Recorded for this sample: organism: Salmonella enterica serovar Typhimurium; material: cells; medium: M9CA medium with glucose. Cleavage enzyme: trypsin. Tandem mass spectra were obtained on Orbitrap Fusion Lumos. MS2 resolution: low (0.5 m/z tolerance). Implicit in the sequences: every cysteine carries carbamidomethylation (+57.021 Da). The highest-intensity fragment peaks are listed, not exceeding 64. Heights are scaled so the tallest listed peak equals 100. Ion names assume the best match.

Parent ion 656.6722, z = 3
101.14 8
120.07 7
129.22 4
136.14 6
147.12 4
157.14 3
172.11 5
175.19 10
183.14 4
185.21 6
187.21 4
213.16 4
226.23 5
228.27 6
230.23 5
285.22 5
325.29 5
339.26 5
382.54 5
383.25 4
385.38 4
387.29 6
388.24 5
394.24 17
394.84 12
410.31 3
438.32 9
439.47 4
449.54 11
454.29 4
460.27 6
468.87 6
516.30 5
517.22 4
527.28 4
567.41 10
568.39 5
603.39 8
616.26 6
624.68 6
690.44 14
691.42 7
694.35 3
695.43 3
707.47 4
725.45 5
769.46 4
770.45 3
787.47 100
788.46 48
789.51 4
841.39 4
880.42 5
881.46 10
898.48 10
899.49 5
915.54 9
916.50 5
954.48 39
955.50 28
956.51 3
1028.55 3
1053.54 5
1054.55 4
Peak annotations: 157.14 (y1-H2O) | 175.19 (y1) | 183.14 (a2) | 339.26 (b3) | 387.29 (y3) | 394.24 (y7²⁺) | 438.32 (b4) | 439.47 (b4 isotope) | 516.30 (y4) | 527.28 (b11²⁺) | 567.41 (b5) | 603.39 (y5) | 690.44 (y6) | 691.42 (y6 isotope) | 707.47 (b7-H2O) | 725.45 (b7) | 769.46 (y7-H2O) | 787.47 (y7) | 788.46 (y7 isotope) | 898.48 (y8-NH3) | 899.49 (y8-NH3 isotope) | 915.54 (y8) | 916.50 (y8 isotope) | 954.48 (b10) | 955.50 (b10 isotope) | 1053.54 (b11) | 1054.55 (b11 isotope)
Putative IDs:
1) LPQVEGTGGDVQPSSELVR (secure, 99%)
Monoisotopic mass: 1966.9960 Da; Precursor mass error: -0.6 ppm; Matched intensity: 66%; Observed mass: 1966.995 Da